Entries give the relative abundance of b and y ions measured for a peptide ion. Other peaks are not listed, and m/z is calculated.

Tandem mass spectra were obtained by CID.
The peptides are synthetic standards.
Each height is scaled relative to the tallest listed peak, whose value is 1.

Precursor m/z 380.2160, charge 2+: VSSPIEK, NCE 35
147.113=0.04 (y1)
187.108=0.08 (b2)
274.140=0.07 (b3)
276.155=0.05 (y2)
287.166=0.29 (y5^2)
330.682=0.05 (y6^2)
371.193=1.00 (b4)
389.239=0.05 (y3)
484.277=0.28 (b5)
486.292=0.08 (y4)
573.324=0.22 (y5)
613.319=0.04 (b6)
660.356=0.12 (y6)

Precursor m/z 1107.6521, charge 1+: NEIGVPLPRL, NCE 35
357.177=0.01 (b3)
385.256=0.03 (y3)
414.198=0.01 (b4)
498.340=0.01 (y4)
513.267=0.01 (b5)
595.393=0.09 (y5)
610.320=0.01 (b6)
694.461=0.02 (y6)
723.404=0.03 (b7)
751.482=0.17 (y7)
820.456=0.01 (b8)
864.567=1.00 (y8)
976.557=0.13 (b9)
993.609=0.04 (y9)

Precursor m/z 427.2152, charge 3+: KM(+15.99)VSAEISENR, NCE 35
145.085=0.01 (y2^2)
175.119=0.01 (y1)
188.107=0.01 (b3^2)
209.606=0.01 (y3^2)
231.623=0.01 (b4^2)
253.122=0.30 (y4^2)
267.141=0.01 (b5^2)
276.138=0.01 (b2)
289.162=0.13 (y2)
309.664=0.36 (y5^2)
331.663=0.16 (b6^2)
388.205=0.48 (b7^2)
409.704=0.03 (y7^2)
418.204=0.34 (y3)
431.721=0.07 (b8^2)
453.220=0.01 (y8^2)
462.238=0.02 (b4)
496.242=0.07 (b9^2)
502.754=0.01 (y9^2)
505.237=1.00 (y4)
533.275=0.11 (b5)
553.263=0.02 (b10^2)
576.272=0.02 (y10^2)
618.321=0.15 (y5)
662.318=0.71 (b6)
747.363=0.01 (y6)
775.402=0.15 (b7)
818.400=0.01 (y7)
862.434=0.01 (b8)
905.432=0.01 (y8)
1004.501=0.01 (y9)
1151.536=0.01 (y10)

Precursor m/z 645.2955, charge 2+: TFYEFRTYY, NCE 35
182.081=0.02 (y1)
249.123=0.25 (b2)
345.145=0.08 (y2)
375.184=0.01 (y5^2)
412.187=0.10 (b3)
422.703=0.01 (b6^2)
446.192=0.04 (y3)
473.227=0.02 (b7^2)
521.237=0.25 (y7^2)
541.229=0.60 (b4)
554.759=0.40 (b8^2)
594.772=0.03 (y8^2)
602.293=0.14 (y4)
688.298=0.04 (b5)
749.362=0.31 (y5)
844.399=0.15 (b6)
878.404=0.29 (y6)
945.446=0.19 (b7)
1041.468=1.00 (y7)
1108.510=0.38 (b8)
1188.536=0.01 (y8)

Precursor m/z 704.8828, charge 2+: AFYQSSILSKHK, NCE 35
219.113=0.09 (b2)
284.172=0.23 (y2)
363.237=0.10 (y6^2)
382.176=0.12 (b3)
406.753=0.05 (y7^2)
412.267=0.08 (y3)
450.269=0.04 (y8^2)
499.299=0.33 (y4)
510.235=0.11 (b4)
514.298=0.11 (y9^2)
563.301=0.03 (b10^2)
595.830=1.00 (y10^2)
597.267=0.20 (b5)
612.383=0.36 (y5)
631.830=0.25 (b11^2)
669.364=0.30 (y11^2)
684.299=0.10 (b6)
725.467=0.18 (y6)
797.383=0.07 (b7)
812.499=0.39 (y7)
899.531=0.73 (y8)
910.467=0.13 (b8)
997.499=0.06 (b9)
1027.589=0.28 (y9)
1125.594=0.11 (b10)
1190.653=0.15 (y10)
1262.653=0.25 (b11)

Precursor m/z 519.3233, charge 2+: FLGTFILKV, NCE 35
246.181=0.11 (y2)
261.160=0.27 (b2)
310.213=0.01 (y5^2)
318.181=0.02 (b3)
359.265=0.06 (y3)
389.247=0.01 (y7^2)
419.229=0.04 (b4)
445.789=0.01 (y8^2)
460.784=0.14 (b8^2)
472.349=0.05 (y4)
566.297=0.03 (b5)
619.418=0.09 (y5)
679.381=0.07 (b6)
720.465=0.04 (y6)
777.487=1.00 (y7)
792.465=0.26 (b7)
890.571=0.03 (y8)
920.560=0.10 (b8)

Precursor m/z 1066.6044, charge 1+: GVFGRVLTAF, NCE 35
304.166=0.01 (b3)
338.171=0.01 (y3)
361.187=0.06 (b4)
451.255=0.01 (y4)
517.288=0.49 (b5)
550.324=0.01 (y5)
616.357=0.13 (b6)
706.425=0.06 (y6)
729.441=0.15 (b7)
763.446=0.15 (y7)
830.488=0.20 (b8)
901.525=1.00 (b9)
910.515=0.12 (y8)
1009.583=0.03 (y9)

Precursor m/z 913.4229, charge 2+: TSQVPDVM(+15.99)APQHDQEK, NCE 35
276.155=0.01 (y2)
317.146=0.06 (b3)
404.214=0.03 (y3)
416.214=0.14 (b4)
476.728=0.01 (y8^2)
513.267=0.01 (b5)
519.241=0.05 (y4)
550.245=0.01 (y9^2)
599.780=0.05 (y10^2)
628.294=0.03 (b6)
654.306=0.01 (b12^2)
656.300=0.06 (y5)
657.293=0.02 (y11^2)
705.820=0.69 (y12^2)
711.820=0.01 (b13^2)
727.362=0.05 (b7)
755.354=0.18 (y13^2)
784.358=0.02 (y6)
819.383=0.04 (y14^2)
840.370=0.05 (b15^2)
874.398=0.05 (b8)
881.411=1.00 (y7)
945.435=0.05 (b9)
952.448=0.19 (y8)
1042.487=0.01 (b10)
1099.484=0.15 (y9)
1170.546=0.02 (b11)
1198.552=0.20 (y10)
1307.605=0.04 (b12)
1313.579=0.04 (y11)
1410.632=0.97 (y12)
1422.632=0.09 (b13)
1509.700=0.04 (y13)
1550.690=0.02 (b14)
1679.733=0.01 (b15)

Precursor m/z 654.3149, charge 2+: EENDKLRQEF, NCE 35
259.092=0.05 (b2)
295.129=0.02 (y2)
308.632=0.01 (b5^2)
365.174=0.01 (b6^2)
373.135=0.02 (b3)
410.737=0.32 (y6^2)
423.187=0.04 (y3)
443.225=0.16 (b7^2)
468.251=0.06 (y7^2)
488.162=0.08 (b4)
507.254=0.20 (b8^2)
525.272=0.69 (y8^2)
571.775=1.00 (b9^2)
579.289=0.78 (y4)
589.794=0.30 (y9^2)
616.257=0.04 (b5)
692.373=0.63 (y5)
729.341=0.11 (b6)
820.468=0.54 (y6)
885.442=0.21 (b7)
935.495=0.13 (y7)
1013.501=0.06 (b8)
1049.537=0.10 (y8)
1142.544=0.01 (b9)
1178.580=0.01 (y9)

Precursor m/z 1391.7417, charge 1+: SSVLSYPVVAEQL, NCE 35
387.224=0.01 (b4)
389.203=0.01 (y3)
460.240=0.01 (y4)
474.256=0.01 (b5)
559.309=0.03 (y5)
637.319=0.03 (b6)
658.377=0.01 (y6)
734.372=0.01 (b7)
755.430=1.00 (y7)
833.440=0.06 (b8)
918.493=0.26 (y8)
932.509=0.15 (b9)
1003.546=0.08 (b10)
1005.525=0.13 (y9)
1118.609=0.11 (y10)
1132.589=0.14 (b11)
1217.678=0.03 (y11)
1260.647=0.31 (b12)
1304.710=0.01 (y12)

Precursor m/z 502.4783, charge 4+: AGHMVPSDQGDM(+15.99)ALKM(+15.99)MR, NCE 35
175.119=0.01 (y1)
194.435=0.01 (y4^3)
199.086=0.01 (b4^2)
227.101=0.01 (y3^2)
232.129=0.01 (y5^3)
248.620=0.01 (b5^2)
266.125=0.03 (b3)
291.149=0.03 (y4^2)
297.147=0.10 (b6^2)
304.820=0.01 (y7^3)
306.159=0.01 (y2)
340.663=0.12 (b7^2)
343.163=0.01 (y8^3)
347.691=0.01 (y5^2)
362.170=0.01 (y9^3)
383.209=0.02 (y6^2)
397.165=0.07 (b4)
398.176=0.26 (b8^2)
404.856=0.15 (y10^3)
443.198=0.20 (y11^3)
453.195=0.15 (y3)
456.727=0.21 (y7^2)
462.206=0.24 (b9^2)
472.209=0.04 (y12^3)
496.234=0.48 (b5)
504.560=0.01 (y13^3)
514.240=0.09 (y8^2)
537.583=0.02 (y14^3)
542.751=1.00 (y9^2)
548.230=0.02 (b11^2)
581.263=0.02 (y15^3)
581.290=0.02 (y4)
593.286=0.03 (b6)
606.780=0.57 (y10^2)
657.266=0.01 (b13^2)
664.294=0.29 (y11^2)
680.318=0.09 (b7)
694.374=0.01 (y5)
707.810=0.13 (y12^2)
713.808=0.08 (b14^2)
756.336=0.04 (y13^2)
765.411=0.01 (y6)
795.345=0.04 (b8)
851.373=0.01 (b16^2)
871.391=0.01 (y15^2)
912.446=0.01 (y7)
916.894=0.01 (b17^2)
968.431=0.01 (y17^2)